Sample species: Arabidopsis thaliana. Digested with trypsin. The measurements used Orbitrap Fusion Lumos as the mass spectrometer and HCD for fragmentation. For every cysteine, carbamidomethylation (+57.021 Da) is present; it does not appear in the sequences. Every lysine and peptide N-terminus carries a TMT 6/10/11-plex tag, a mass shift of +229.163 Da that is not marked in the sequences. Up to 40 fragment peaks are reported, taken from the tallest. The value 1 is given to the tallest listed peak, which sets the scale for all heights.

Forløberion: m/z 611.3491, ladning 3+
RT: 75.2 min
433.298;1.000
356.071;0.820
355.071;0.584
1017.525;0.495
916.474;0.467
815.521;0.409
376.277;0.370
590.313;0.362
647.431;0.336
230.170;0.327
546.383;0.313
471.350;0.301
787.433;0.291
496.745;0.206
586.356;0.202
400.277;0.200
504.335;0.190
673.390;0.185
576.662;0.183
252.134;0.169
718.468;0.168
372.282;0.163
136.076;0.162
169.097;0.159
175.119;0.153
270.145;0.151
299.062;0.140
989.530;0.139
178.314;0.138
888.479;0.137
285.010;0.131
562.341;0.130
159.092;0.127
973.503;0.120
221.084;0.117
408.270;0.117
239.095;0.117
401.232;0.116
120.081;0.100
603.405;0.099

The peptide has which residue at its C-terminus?
It is lysine (K).

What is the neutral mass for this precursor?
1831.025 Da, from (m/z − 1.00728) × 3.

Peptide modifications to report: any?
No, none to report.

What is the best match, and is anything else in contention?
1) LGWSNETPATIGK (99%)

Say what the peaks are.
376.28 y1
433.30 y2
546.38 y3
647.43 y4
718.47 y5
815.52 y6
400.28 b2
586.36 b3
673.39 b4
787.43 b5
916.47 b6
1017.53 b7
372.28 a2
888.48 a6
989.53 a7
169.10 PA internal
252.13 TPA-H2O internal
270.15 TPA internal
159.09 immonium W
230.17 cleaved tag

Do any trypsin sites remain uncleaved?
Missed cleavages: none.

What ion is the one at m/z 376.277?
m/z 376.277 is identified as y1, representing the last residue (K), charge 1+.